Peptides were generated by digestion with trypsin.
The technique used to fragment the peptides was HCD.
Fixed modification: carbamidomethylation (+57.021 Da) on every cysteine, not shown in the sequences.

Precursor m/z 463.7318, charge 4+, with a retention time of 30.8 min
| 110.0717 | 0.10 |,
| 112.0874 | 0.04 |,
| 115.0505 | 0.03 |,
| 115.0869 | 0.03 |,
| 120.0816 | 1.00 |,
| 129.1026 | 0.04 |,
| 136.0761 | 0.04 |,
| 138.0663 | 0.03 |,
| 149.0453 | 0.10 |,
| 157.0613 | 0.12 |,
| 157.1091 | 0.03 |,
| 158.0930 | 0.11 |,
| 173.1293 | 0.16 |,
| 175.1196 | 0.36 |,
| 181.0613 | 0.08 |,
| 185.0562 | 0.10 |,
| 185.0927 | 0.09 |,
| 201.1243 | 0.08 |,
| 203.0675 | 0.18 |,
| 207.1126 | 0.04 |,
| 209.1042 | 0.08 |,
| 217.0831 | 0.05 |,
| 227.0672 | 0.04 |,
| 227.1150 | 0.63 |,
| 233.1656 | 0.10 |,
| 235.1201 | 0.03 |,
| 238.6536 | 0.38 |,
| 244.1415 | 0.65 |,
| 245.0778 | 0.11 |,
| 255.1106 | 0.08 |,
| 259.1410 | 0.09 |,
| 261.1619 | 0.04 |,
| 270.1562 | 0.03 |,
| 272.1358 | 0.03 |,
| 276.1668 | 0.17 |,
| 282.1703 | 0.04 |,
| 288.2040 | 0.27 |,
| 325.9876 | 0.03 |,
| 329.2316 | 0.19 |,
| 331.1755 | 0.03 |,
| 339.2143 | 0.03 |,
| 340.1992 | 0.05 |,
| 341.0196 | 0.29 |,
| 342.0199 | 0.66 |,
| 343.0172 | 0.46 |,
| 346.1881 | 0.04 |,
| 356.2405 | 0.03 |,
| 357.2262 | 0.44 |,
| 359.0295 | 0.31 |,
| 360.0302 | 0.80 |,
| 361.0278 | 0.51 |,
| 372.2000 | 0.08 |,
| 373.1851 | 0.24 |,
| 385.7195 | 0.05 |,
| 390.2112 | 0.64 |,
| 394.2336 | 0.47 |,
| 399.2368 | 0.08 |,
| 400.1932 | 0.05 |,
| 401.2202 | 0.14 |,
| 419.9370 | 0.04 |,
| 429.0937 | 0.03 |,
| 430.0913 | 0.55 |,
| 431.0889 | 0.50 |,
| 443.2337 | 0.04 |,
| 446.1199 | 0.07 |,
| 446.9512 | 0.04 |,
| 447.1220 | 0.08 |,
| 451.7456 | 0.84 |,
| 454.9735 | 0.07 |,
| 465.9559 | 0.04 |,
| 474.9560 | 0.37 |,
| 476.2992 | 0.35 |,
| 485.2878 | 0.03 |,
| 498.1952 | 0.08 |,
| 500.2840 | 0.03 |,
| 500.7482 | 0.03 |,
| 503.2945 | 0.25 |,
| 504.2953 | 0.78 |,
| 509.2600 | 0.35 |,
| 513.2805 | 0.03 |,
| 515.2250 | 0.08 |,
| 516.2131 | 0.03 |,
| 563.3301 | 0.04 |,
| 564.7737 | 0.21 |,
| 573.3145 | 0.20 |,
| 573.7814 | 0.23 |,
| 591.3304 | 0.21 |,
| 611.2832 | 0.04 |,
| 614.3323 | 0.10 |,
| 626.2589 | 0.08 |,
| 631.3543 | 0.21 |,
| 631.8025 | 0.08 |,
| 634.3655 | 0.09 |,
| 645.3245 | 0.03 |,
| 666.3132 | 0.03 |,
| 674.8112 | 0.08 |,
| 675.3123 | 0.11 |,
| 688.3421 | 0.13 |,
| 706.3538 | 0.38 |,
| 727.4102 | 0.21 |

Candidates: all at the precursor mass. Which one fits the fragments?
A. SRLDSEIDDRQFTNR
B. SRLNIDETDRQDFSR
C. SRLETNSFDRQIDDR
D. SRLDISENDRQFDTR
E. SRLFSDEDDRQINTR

Choice E (SRLFSDEDDRQINTR). For the b and y ions, the match counts are 4 for A, 3 for B, 3 for C, 5 for D and 17 for E.

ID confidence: 0.99
Marked peaks: 112.0874 [Imm-R-NH3], 120.0816 [Imm-F], 157.1091 [y1-H2O], 158.0930 [y1-NH3], 175.1196 [y1], 185.0562 [int(SD-H2O)], 203.0675 [int(SD)], 217.0831 [int(DE-CO)], 227.0672 [int(DE-H2O)], 227.1150 [b2-NH3], 233.1656 [int(LF-CO)], 244.1415 [b2], 245.0778 [int(DE)], 259.1410 [y2-NH3], 261.1619 [int(LF)], 272.1358 [int(DR)], 276.1668 [y2], 329.2316 [a3], 339.2143 [b3-H2O], 340.1992 [b3-NH3], 357.2262 [b3], 372.2000 [y3-H2O], 373.1851 [y3-NH3], 385.7195 [y6-NH3++], 390.2112 [y3], 394.2336 [y6++], 400.1932 [int(DRQ)], 443.2337 [y7-NH3++], 451.7456 [y7++], 476.2992 [a4], 485.2878 [y4-H2O], 500.7482 [y8-NH3++], 503.2945 [y4], 504.2953 [b4], 509.2600 [y8++], 513.2805 [int(DRQI)], 515.2250 [int(DDRQ)], 563.3301 [a5], 564.7737 [y9-H2O++], 573.3145 [b5-H2O], 573.7814 [y9++], 591.3304 [b5], 611.2832 [b10++], 614.3323 [y5-NH3], 631.3543 [y5], 674.8112 [y11++], 675.3123 [b11++], 688.3421 [b6-H2O], 706.3538 [b6]